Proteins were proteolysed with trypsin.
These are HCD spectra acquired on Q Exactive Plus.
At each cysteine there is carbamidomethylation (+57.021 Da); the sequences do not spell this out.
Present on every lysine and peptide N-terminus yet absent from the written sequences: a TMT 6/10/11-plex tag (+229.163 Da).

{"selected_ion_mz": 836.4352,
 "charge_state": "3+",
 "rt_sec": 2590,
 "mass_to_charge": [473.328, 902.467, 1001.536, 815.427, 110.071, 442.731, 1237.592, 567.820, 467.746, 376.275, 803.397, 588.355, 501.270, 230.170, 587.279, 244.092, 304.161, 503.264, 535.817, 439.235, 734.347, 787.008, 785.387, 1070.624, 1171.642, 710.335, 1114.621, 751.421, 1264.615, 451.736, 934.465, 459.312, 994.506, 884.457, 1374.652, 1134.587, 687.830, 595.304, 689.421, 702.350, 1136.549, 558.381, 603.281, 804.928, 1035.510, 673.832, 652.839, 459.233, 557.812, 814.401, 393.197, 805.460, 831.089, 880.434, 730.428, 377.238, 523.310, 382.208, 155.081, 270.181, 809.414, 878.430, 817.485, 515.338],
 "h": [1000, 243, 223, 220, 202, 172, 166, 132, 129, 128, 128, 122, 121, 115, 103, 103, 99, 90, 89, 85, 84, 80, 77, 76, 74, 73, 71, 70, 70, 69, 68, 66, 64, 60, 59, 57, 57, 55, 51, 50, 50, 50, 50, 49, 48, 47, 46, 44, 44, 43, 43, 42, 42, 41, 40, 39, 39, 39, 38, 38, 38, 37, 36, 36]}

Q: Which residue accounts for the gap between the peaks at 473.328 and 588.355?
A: The residue matching the gap of 115.027 is aspartate (D), residue mass 115.027.

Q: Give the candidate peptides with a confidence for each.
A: EEDVTVVLGVNEDQYDPK, 0.99

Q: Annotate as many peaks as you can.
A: 230.17 [cleaved tag]; 244.09 [int(NE)]; 270.18 [int(VLG)]; 376.28 [y1]; 473.33 [y2]; 588.36 [y3]; 603.28 [b3]; 702.35 [b4]; 751.42 [y4]; 785.39 [b5-H2O]; 803.40 [b5]; 884.46 [b6-H2O]; 902.47 [b6]; 994.51 [y6]; 1001.54 [b7]; 1114.62 [b8]; 1171.64 [b9]; 1237.59 [y8]

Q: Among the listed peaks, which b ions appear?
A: b3, b4, b5, b6, b7, b8 and b9.

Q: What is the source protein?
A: Glyceraldehyde-3-phosphate dehydrogenase (gap, A0A6P1ZJK8), residues 128 to 145.

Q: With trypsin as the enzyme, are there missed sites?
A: It has none.